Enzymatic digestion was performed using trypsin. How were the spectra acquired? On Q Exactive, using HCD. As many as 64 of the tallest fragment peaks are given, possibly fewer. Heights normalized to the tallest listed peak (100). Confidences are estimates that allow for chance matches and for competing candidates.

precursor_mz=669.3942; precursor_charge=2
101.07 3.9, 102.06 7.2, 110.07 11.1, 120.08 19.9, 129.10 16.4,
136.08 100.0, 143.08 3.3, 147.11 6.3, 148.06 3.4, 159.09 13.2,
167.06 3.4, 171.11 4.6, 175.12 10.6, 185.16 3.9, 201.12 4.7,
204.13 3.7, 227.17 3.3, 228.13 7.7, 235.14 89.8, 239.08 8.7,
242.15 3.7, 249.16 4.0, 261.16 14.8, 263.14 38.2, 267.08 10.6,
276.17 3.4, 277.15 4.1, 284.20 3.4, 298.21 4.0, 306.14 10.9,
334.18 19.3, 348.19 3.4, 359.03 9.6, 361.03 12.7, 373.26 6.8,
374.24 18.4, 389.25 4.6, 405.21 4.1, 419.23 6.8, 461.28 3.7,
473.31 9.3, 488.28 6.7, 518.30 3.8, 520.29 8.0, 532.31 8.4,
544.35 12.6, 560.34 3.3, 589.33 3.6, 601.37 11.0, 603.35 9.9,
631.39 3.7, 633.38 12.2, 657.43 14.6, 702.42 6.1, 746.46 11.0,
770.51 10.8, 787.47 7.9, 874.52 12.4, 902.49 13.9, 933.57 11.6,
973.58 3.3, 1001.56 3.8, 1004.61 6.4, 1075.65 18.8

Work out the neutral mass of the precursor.
1336.774 Da [(m/z − 1.00728) × 2].

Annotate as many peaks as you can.
y1 (147.11), y2 (204.13), y3 (261.16), y4 (374.24), y5 (473.31), y6 (544.35), y7 (657.43), y8 (770.51), y9 (933.57), y10 (1004.61), y11 (1075.65), b2 (263.14), b3 (334.18), b4 (405.21), y1-18 (129.10), a2 (235.14), AA internal (143.08), VA internal (171.11), LL internal (227.17), LGG internal (228.13), VAA internal (242.15), YL-28 internal (249.16), YL internal (277.15), LAV internal (284.20), LLA internal (298.21), AAY internal (306.14), AYL internal (348.19), AAYL internal (419.23), AYLL internal (461.28), imm Y (136.08)

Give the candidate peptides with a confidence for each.
#1 YVAAYLLAVLGGK [0.99]

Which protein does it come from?
Large ribosomal subunit protein P2 (RpLP2, P05389), residues 3 to 15; number of other genes with the same peptide: 1.

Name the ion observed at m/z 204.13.
m/z 204.13 is y2: the last 2 residues (GK), charge 1+.

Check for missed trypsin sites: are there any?
No missed sites.

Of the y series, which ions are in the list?
y1, y2, y3, y4, y5, y6, y7, y8, y9, y10 and y11.